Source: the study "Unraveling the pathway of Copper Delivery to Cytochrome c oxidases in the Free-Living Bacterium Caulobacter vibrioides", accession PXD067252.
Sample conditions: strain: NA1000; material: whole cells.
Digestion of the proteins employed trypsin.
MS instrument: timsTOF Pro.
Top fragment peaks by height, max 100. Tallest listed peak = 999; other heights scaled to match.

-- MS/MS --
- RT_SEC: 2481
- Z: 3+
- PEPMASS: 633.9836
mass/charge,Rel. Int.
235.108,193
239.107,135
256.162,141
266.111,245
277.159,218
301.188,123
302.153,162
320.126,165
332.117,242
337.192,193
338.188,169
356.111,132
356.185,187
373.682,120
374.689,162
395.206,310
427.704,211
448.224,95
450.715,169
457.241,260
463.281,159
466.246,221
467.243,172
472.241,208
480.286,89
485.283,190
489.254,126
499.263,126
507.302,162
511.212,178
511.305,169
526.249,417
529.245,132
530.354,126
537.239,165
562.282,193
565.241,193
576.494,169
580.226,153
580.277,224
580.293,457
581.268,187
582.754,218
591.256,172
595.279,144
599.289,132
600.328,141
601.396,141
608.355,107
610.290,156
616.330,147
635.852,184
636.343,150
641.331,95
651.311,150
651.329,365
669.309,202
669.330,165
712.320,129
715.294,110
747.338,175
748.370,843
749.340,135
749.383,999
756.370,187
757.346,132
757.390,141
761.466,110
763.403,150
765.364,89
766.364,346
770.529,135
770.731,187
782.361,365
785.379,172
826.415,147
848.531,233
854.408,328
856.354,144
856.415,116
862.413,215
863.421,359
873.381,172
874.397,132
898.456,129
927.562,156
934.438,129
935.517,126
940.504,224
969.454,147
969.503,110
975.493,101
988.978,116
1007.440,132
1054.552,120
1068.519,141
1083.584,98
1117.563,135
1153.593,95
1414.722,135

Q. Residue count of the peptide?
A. It contains 18 residues.

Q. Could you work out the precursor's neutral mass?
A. Computed: 1898.929 Da. Method: (m/z − 1.00728) × 3.

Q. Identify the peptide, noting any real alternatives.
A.
1. WPLDEAAALANPANAYGR 0.98

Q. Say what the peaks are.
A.
- y7, 748.370
- y6, 651.329
- b8, 854.408
- y3, 395.206
- y5, 580.277
- y4, 466.246
- y8, 862.413
- y7²⁺, 374.689
- y11, 1117.563
- b6, 712.320
- b7-H2O, 765.364